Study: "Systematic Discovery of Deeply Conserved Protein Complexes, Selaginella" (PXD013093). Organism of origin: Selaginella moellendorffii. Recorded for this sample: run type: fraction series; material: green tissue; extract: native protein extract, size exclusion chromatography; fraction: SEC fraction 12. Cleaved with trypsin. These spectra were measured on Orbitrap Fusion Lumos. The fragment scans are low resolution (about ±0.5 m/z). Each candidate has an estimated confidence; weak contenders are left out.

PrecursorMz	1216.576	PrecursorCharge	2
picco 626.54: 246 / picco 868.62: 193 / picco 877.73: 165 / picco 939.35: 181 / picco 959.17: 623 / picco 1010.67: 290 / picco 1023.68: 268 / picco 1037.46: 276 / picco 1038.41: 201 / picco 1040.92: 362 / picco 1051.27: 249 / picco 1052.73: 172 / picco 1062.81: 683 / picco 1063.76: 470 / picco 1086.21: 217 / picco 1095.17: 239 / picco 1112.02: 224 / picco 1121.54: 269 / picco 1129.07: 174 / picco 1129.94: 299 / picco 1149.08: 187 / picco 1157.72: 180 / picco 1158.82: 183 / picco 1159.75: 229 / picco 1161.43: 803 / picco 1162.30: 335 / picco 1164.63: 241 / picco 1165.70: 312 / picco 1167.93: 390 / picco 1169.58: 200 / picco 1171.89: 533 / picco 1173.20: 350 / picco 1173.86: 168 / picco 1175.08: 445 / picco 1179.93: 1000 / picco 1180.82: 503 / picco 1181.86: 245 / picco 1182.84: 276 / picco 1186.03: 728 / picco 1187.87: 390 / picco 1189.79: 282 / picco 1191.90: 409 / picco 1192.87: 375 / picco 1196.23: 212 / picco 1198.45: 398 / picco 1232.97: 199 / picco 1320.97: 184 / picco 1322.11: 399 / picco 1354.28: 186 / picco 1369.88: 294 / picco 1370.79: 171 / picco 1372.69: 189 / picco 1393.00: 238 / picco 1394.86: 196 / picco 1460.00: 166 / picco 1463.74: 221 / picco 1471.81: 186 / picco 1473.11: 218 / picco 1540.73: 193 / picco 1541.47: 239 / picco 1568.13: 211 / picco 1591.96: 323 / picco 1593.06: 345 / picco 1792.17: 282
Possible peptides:
1. SLADEPQVEAAEEPEYQ[+0.9840]VLDAK, toss-up, 60%
Annotated peaks:
picco 626.54: 246 "unassigned" / picco 868.62: 193 "unassigned" / picco 877.73: 165 "unassigned" / picco 939.35: 181 "unassigned" / picco 959.17: 623 "y17(2+)" / picco 1010.67: 290 "unassigned" / picco 1023.68: 268 "b10-NH3 or y18(2+)" / picco 1037.46: 276 "unassigned" / picco 1038.41: 201 "unassigned" / picco 1040.92: 362 "b10" / picco 1051.27: 249 "unassigned" / picco 1052.73: 172 "unassigned" / picco 1062.81: 683 "unassigned" / picco 1063.76: 470 "unassigned" / picco 1086.21: 217 "unassigned" / picco 1095.17: 239 "unassigned" / picco 1112.02: 224 "unassigned" / picco 1121.54: 269 "unassigned" / picco 1129.07: 174 "unassigned" / picco 1129.94: 299 "unassigned" / picco 1149.08: 187 "unassigned" / picco 1157.72: 180 "unassigned" / picco 1158.82: 183 "unassigned" / picco 1159.75: 229 "unassigned" / picco 1161.43: 803 "unassigned" / picco 1162.30: 335 "unassigned" / picco 1164.63: 241 "unassigned" / picco 1165.70: 312 "unassigned" / picco 1167.93: 390 "unassigned" / picco 1169.58: 200 "unassigned" / picco 1171.89: 533 "unassigned" / picco 1173.20: 350 "y21(2+)" / picco 1173.86: 168 "unassigned" / picco 1175.08: 445 "unassigned" / picco 1179.93: 1000 "unassigned" / picco 1180.82: 503 "unassigned" / picco 1181.86: 245 "unassigned" / picco 1182.84: 276 "unassigned" / picco 1186.03: 728 "unassigned" / picco 1187.87: 390 "unassigned" / picco 1189.79: 282 "unassigned" / picco 1191.90: 409 "unassigned" / picco 1192.87: 375 "y10" / picco 1196.23: 212 "unassigned" / picco 1198.45: 398 "unassigned" / picco 1232.97: 199 "unassigned" / picco 1320.97: 184 "unassigned" / picco 1322.11: 399 "unassigned" / picco 1354.28: 186 "unassigned" / picco 1369.88: 294 "b13" / picco 1370.79: 171 "b13 iso1" / picco 1372.69: 189 "unassigned" / picco 1393.00: 238 "y12" / picco 1394.86: 196 "unassigned" / picco 1460.00: 166 "unassigned" / picco 1463.74: 221 "unassigned" / picco 1471.81: 186 "unassigned" / picco 1473.11: 218 "unassigned" / picco 1540.73: 193 "unassigned" / picco 1541.47: 239 "unassigned" / picco 1568.13: 211 "unassigned" / picco 1591.96: 323 "unassigned" / picco 1593.06: 345 "y14" / picco 1792.17: 282 "unassigned"